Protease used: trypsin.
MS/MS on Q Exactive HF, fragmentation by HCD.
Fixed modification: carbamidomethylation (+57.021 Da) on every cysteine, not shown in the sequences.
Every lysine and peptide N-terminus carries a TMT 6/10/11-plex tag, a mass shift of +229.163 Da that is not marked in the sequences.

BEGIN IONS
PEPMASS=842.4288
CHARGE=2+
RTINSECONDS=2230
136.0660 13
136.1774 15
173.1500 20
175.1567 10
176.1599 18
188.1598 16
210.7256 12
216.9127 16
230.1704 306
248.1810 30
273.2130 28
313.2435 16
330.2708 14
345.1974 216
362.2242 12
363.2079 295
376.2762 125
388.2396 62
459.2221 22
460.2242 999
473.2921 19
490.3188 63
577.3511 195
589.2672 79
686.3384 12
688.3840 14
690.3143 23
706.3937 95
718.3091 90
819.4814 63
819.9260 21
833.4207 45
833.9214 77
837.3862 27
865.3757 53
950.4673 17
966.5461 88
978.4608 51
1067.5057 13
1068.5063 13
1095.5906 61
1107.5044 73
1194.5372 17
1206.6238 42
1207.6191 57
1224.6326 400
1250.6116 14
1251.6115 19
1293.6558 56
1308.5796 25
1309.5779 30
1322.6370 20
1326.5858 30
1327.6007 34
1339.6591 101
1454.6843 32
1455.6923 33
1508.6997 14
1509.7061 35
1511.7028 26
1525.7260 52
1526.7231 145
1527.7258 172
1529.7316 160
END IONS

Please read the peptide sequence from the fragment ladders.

The neutral mass is 1682.843 Da for the 2+ precursor at m/z 842.4288.

We read the y series from the C-terminus, starting from water plus a proton (19.018):
y1 376.2762: +357.2584 = K(+229.16)
y2 490.3188: +114.0426 = N
y3 577.3511: +87.0323 = S
y4 706.3937: +129.0426 = E
y5 819.4814: +113.0877 = L/I
y6 966.5461: +147.0647 = F
y7 1095.5906: +129.0445 = E
y8 1224.6326: +129.0420 = E
y9 1339.6591: +115.0265 = possibly D
Delta mass, final y ion to intact peptide (MH+): 344.19 = D with the terminal +229.16

b ions in order from the N-terminus, measured from a proton (1.007):
b1 345.1974: +344.1901 = D with the terminal +229.16
b2 460.2242: +115.0268 = possibly D
b3 589.2672: +129.0430 = E
b4 718.3091: +129.0419 = E
b5 865.3757: +147.0666 = F
b6 978.4608: +113.0851 = L/I
b7 1107.5044: +129.0436 = E
b8 1194.5372: +87.0328 = S
b9 1308.5796: +114.0424 = N
From the end of the b ladder to the whole peptide (MH+, less water): 357.26 = K(+229.16)

Reading, N- to C-terminus: D{115.0268}EEFLESNK (unresolved stretches are given as masses). Leu and Ile weigh the same, so both are written L.

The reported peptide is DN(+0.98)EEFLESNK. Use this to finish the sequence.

Gap 115.0268 -> N(+0.98) (115.027)
Calculated mass 1682.840 Da; observed 1682.843 Da.

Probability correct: 99%
Fragment matches: [(230.17, "tag ion"), (345.20, "b1"), (376.28, "y1"), (460.22, "b2"), (473.29, "y2-NH3"), (490.32, "y2"), (577.35, "y3"), (589.27, "b3"), (688.38, "y4-H2O"), (690.31, "a4"), (706.39, "y4"), (718.31, "b4"), (819.48, "y5"), (833.42, "precursor-H2O 2+"), (833.92, "precursor-NH3 2+"), (837.39, "a5"), (865.38, "b5"), (950.47, "a6"), (966.55, "y6"), (978.46, "b6"), (1095.59, "y7"), (1107.50, "b7"), (1194.54, "b8"), (1206.62, "y8-H2O"), (1207.62, "y8-H2O isotope"), (1224.63, "y8"), (1308.58, "b9"), (1309.58, "b9 isotope"), (1322.64, "y9-NH3"), (1339.66, "y9")]